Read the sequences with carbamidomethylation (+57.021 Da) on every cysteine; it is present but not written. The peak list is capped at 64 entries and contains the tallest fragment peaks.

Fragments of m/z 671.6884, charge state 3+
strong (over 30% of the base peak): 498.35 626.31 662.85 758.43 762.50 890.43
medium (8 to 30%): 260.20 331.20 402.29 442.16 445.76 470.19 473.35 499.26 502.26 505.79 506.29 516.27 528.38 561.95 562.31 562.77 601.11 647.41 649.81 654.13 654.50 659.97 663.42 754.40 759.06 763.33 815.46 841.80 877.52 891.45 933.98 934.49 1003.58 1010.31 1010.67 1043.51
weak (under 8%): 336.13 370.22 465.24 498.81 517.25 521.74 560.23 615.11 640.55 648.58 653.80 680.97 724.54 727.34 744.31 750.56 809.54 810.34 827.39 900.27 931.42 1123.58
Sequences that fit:
1. KAGAAVPESQALQDSSAAALK | very strong
Monoisotopic mass: 2012.0538 Da
Error: -5.2 ppm
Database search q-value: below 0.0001
Protein: Uncharacterized protein (AB1Y20_005003, A0AB34J4Z0)
Organism: Prymnesium parvum
Precursor neutral mass: 2012.043 Da
Assigned peaks: b6 (498.35); y9 (890.43); y8 (762.50); y15++ (758.43); b13++ (626.31); b12++ (562.31); y7 (647.41); y10++ (502.26); b11++ (505.79); y9 13C (891.45); b20++ or y20-H2O++ (933.98); b19++ (877.52); b10++ (470.19); y4 (402.29); y10 (1003.58); y3 (331.20); y8 13C (763.33); b11 (1010.67); y2 (260.20); y9++ (445.76); y5 (473.35); b15++ (727.34); y6 (560.23); y7 13C (648.58); b12 (1123.58); b8 (724.54)

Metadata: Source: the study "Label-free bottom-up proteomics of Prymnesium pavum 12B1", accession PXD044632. organism=Prymnesium parvum. Sample details: strain: 12B1; material: lyophilized cell pellet; extract: tryptic peptides (urea/SDS lysate). Cleavage enzyme: trypsin. Mass spectrometer Orbitrap Fusion, fragmentation CID. Expect fragment mass errors of up to 0.5 m/z.